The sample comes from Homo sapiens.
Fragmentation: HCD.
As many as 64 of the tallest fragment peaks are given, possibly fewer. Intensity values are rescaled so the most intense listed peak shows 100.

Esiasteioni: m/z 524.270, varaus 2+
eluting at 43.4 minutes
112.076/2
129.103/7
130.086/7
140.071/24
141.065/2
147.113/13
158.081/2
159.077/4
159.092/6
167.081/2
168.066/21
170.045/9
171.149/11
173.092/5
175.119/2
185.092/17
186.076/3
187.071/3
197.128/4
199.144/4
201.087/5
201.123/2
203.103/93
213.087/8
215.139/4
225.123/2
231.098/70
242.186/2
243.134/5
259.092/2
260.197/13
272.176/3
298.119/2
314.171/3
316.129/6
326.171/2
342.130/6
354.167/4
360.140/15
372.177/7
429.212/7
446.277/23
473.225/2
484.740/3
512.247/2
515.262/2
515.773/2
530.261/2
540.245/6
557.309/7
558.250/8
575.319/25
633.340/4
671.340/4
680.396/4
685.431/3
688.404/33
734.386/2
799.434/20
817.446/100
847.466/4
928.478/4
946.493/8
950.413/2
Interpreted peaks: 147.11 -> y1 +K; 260.20 -> y2 +L; 446.28 -> y3 +W; 575.32 -> y4 +E; 688.40 -> y5 +I; 817.45 -> y6 +E; 946.49 -> y7 +E; 231.10 -> b2 +TE; 360.14 -> b3 +E; 473.23 -> b4 +I; 129.10 -> y1-H2O; 130.09 -> y1-NH3; 242.19 -> y2-H2O; 557.31 -> y4-H2O; 799.43 -> y6-H2O; 928.48 -> y7-H2O; 213.09 -> b2-H2O; 342.13 -> b3-H2O; 203.10 -> a2; 515.26 -> parent-H2O++; 215.14 -> int EI-CO; 225.12 -> int EI-H2O; 243.13 -> int EI; 259.09 -> int EE; 298.12 -> int EW-H2O; 316.13 -> int EW; 354.17 -> int EEI-H2O; 372.18 -> int EEI; 429.21 -> int IEW; 159.09 -> Imm-W
First choice: TEEIEWLK
Confidence in the match: firm
Runners-up: none close
Modifications: none
Elemental formula: C48H74N10O16
Backbone bonds with an ion: 7 of 7